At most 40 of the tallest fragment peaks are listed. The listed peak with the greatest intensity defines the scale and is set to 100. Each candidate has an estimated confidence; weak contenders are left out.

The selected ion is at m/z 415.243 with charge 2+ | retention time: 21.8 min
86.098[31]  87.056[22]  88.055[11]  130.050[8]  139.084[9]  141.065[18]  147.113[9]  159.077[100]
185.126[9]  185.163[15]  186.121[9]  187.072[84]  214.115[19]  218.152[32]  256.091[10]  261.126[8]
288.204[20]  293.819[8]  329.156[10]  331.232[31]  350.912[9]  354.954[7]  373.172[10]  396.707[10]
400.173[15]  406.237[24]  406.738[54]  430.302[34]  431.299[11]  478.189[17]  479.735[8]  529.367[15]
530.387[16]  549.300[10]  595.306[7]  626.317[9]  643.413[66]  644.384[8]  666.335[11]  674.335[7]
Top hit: GENVVLAK
Match confidence: 0.99
Mods: none
Molecular formula: C36H64N10O12
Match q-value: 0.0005
Protein: Protein disulfide-isomerase (L484_007658, W9RV77)
Location: 144-151
Measured neutral mass: 828.471 Da
Ion assignments: 159.077: a2+, 187.072: b2+, 643.413: y6+, 430.302: y4+, 218.152: y2+, 331.232: y3+, 86.098: immonium L/I, 406.237: prec-H2O++, 87.056: immonium N, 529.367: y5+, 666.335: b7-NH3+, 147.113: y1+, 595.306: b6-NH3+

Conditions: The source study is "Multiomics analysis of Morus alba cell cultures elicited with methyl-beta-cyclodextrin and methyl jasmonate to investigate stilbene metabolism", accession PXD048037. The biological source of the sample is Morus alba. Sample details: material: suspension culture cells; extract: total protein, phenol extraction, tryptic digest; treatment: control (unelicited); time: 24 h. The enzyme used for digestion was trypsin. Fragment spectra were generated by CID and measured on 6550 iFunnel Q-TOF LC/MS.